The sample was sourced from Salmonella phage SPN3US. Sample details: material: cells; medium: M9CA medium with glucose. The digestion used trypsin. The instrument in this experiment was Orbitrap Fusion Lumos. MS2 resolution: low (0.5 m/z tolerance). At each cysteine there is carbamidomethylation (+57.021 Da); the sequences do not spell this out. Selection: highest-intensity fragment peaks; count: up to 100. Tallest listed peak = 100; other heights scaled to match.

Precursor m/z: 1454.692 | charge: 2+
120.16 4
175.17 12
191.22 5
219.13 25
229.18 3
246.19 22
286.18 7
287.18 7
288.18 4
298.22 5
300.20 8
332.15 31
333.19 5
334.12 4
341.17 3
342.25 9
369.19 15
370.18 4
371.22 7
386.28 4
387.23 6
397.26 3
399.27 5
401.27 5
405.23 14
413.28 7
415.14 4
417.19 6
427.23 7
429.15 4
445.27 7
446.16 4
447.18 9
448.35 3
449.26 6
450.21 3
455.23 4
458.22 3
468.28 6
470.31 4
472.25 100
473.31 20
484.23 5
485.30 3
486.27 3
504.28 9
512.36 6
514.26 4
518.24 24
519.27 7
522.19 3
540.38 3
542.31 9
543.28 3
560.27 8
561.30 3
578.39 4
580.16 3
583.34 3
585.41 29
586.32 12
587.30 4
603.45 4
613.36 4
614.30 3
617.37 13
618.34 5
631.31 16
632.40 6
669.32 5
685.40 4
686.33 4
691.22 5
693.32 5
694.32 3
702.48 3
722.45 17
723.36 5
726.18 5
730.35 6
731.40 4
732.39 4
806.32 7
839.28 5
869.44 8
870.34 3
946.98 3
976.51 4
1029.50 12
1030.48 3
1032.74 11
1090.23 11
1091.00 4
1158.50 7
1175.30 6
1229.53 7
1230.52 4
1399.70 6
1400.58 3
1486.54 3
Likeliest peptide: FAIIDAVN(deam)GDEYLSGLAECFHLPEAR
Reliability: 90%
Elemental formula: C130H194N32O42S | Monoisotopic mass: 2907.3749 Da
Fragment matches: {"y4": 472.25, "b3": 332.15, "y5": 585.41, "b2": 219.13, "y2": 246.19, "y4 13C": 473.31, "y6": 722.45, "b6": 631.31, "y5 13C": 586.32, "y1": 175.17, "y8": 1029.50, "y18++": 1032.74, "y19++": 1090.23, "b5-H2O": 542.31, "b5": 560.27, "y7": 869.44, "y9": 1158.50, "b4": 445.27, "y10": 1229.53, "b4-H2O": 427.23, "b6 13C": 632.40, "b7": 730.35, "y12": 1399.70, "a4": 417.19, "a2": 191.22, "y6 13C": 723.36, "y4-NH3": 455.23, "y10 13C": 1230.52, "b6-H2O": 613.36, "a6": 603.45, "y8 13C": 1030.48, "y2-NH3": 229.18, "b5-H2O 13C": 543.28, "y7 13C": 870.34, "a7": 702.48, "y12 13C": 1400.58, "b5 13C": 561.30}